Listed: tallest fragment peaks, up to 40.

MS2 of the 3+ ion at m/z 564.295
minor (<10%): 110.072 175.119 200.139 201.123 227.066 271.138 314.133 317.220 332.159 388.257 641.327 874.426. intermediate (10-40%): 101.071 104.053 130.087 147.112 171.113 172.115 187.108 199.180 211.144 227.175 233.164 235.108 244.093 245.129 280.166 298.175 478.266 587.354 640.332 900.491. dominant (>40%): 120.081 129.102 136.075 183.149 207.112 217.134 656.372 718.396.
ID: YAPISVQDVMAQAAVK (prob. 0.90)
PTMs: none
Share of listed intensity explained: 45%
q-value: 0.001
Protein: ATP-grasp domain-containing protein (PCOR1329_LOCUS4441, A0ABN9PN23)
Order taken from the database: Y1-A2, I4-D8, A11-Q12, A14-V15
Labelled peaks:
101.071 → Q immonium
104.053 → M immonium
129.102 → y1-H2O
130.087 → y1-NH3
136.075 → Y immonium
147.112 → y1
207.112 → a2
235.108 → b2
271.138 → int AQA
280.166 → int PIS-H2O
298.175 → int PIS
317.220 → y3
332.159 → b3
388.257 → y4
587.354 → y6
640.332 → int PISVQD
718.396 → y7
874.426 → b8

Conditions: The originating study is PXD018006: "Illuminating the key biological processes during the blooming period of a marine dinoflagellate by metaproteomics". Origin (species): Prorocentrum donghaiense. Recorded for this sample: material: cells (field phytoplankton); setting: coastal sea, dinoflagellate bloom area; extract: tryptic peptides, high-pH reversed-phase fraction. Enzyme: trypsin. The spectra come from Q Exactive HF, and fragmentation was by HCD.